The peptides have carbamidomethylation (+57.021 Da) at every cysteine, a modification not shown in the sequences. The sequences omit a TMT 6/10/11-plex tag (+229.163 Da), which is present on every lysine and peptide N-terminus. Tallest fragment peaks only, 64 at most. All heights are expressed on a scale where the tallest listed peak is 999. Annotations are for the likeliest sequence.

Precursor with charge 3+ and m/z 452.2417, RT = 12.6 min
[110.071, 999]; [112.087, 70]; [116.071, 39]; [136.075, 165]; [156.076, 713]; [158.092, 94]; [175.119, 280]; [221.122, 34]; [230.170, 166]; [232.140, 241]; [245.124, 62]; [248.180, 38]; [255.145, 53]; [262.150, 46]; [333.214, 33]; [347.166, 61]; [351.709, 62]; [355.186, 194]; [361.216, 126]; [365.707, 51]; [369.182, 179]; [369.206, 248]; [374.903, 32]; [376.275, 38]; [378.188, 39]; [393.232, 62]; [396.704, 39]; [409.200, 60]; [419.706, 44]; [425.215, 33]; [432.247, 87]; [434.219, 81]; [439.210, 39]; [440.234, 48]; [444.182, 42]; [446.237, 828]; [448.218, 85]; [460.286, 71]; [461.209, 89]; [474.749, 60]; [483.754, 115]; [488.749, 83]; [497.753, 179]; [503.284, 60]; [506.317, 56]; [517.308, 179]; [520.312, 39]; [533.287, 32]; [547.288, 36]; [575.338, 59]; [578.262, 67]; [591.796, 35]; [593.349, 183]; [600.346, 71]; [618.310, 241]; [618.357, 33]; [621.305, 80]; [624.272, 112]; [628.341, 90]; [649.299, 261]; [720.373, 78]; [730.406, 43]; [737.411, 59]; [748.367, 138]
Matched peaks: y1 +R at 175.12, y2 +S at 262.15, y4 +VV at 460.29, y5 +G at 517.31, y6 +T[Dehydrated] at 600.35, y7 +H at 737.41, y7²⁺ at 369.21, b2 +MA at 432.25, b3 +A at 503.28, b4 +D at 618.31, b5²⁺ +H at 378.19, b6²⁺ +T[Dehydrated] at 419.71, b7²⁺ +G at 448.22, b8²⁺ +V at 497.75, b9²⁺ +V at 547.29, y1-NH3 at 158.09, y2-NH3 at 245.12, y7-NH3 at 720.37, b5-H2O²⁺ at 369.18, b7-H2O²⁺ at 439.21, b8-H2O²⁺ at 488.75, a1 at 333.21, prec-H2O³⁺ at 446.24, immonium H at 110.07, immonium R-NH3 at 112.09, cleaved tag at 230.17
What it could be: {"MAADHT[Dehydrated]GVVSR": 0.85}
Elemental formula: C54[13C]4H96N17[15N]O17S
Explained intensity: 54%
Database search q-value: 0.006
Protein: Alkyl hydroperoxide reductase C (DQK91_12665, A0A6P1ZEE0)

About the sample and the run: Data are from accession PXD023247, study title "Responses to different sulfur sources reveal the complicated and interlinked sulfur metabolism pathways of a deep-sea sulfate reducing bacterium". The sample was taken from Oceanidesulfovibrio marinus. Sample conditions: run type: fraction series; strain: CS1; material: cells. For digestion, trypsin was used. Measured on Q Exactive Plus (HCD).